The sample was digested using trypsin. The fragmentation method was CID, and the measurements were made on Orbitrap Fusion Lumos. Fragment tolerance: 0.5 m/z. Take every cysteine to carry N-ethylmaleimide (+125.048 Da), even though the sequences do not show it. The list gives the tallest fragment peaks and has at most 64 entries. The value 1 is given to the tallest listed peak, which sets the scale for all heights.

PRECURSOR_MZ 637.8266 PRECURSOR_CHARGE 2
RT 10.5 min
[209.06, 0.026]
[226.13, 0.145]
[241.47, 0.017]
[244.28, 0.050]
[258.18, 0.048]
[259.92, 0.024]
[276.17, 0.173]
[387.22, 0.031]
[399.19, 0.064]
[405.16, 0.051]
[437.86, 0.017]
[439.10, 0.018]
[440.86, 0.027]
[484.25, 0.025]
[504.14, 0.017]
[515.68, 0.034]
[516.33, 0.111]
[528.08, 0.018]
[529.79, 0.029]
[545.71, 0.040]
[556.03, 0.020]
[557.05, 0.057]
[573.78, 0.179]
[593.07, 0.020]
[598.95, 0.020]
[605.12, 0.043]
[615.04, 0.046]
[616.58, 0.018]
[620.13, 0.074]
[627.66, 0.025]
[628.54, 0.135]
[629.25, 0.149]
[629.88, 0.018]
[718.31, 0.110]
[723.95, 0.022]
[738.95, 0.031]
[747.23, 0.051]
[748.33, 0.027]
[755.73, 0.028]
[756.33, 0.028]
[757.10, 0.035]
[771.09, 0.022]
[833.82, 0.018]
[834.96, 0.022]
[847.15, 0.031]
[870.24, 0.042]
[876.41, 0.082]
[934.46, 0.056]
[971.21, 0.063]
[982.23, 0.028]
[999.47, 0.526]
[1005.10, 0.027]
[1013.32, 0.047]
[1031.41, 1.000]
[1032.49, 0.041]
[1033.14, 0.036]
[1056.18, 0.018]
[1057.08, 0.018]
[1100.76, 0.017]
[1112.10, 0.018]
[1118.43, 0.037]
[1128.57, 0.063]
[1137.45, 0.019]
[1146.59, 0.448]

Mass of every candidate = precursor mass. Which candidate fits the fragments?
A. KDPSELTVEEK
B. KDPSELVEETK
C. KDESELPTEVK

The answer is A.

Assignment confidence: 99%
Identified fragments:
y2 276.17
y3 405.16
y6 718.31
y8 934.46
y9 1031.41
y9^2 516.33
y10 1146.59
y10^2 573.78
b2 244.28
b5 557.05
b8 870.24
b9 999.47
y2-H2O 258.18
y3-H2O 387.22
b2-H2O 226.13
p-H2O^2 628.54
y9 iso1 1032.49